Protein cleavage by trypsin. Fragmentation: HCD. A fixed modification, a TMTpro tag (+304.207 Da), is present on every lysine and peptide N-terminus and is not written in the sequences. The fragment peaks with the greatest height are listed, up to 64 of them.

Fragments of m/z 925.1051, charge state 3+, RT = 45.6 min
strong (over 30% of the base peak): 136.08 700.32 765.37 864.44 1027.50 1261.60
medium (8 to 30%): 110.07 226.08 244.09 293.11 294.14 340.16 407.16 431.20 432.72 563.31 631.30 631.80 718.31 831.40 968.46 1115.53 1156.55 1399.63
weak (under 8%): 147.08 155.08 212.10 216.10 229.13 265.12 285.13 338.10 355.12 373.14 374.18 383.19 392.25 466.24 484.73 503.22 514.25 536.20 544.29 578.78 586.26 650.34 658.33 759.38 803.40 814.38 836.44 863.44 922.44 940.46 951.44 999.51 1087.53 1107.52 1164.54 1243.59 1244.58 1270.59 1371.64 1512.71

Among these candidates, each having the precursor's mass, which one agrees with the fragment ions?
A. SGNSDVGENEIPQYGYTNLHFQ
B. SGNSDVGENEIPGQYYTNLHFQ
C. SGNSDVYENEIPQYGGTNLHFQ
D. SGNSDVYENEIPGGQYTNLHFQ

It is D, SGNSDVYENEIPGGQYTNLHFQ. The number of matched b and y ions is 14 for A, 14 for B, 19 for C and 21 for D.

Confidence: 0.99
Assigned peaks: y1 147.08, y2 294.14, y3 431.20, y4 544.29, y5 658.33, y6 759.38, y7 922.44, y9 1107.52, y10 1164.54, y11 1261.60, y11 2+ 631.30, b1 392.25, b3 563.31, b4 650.34, b5 765.37, b6 864.44, b7 1027.50, b8 1156.55, b9 1270.59, b10 1399.63, b11 1512.71, y11-H2O 1243.59, y11-NH3 1244.58, a6 836.44, a7 999.51, a10 1371.64, int PG 155.08, int PGG 212.10, int TN 216.10, int EN-H2O 226.08, int EN 244.09, int YT 265.12, int HF 285.13, int YE 293.11, int PGGQ 340.16, int ENE-H2O 355.12, int ENE 373.14, int YEN 407.16, int TNLH 466.24, int PGGQY 503.22, int YENE 536.20, Imm-H 110.07, Imm-Y 136.08, y11 2+ M+1 631.80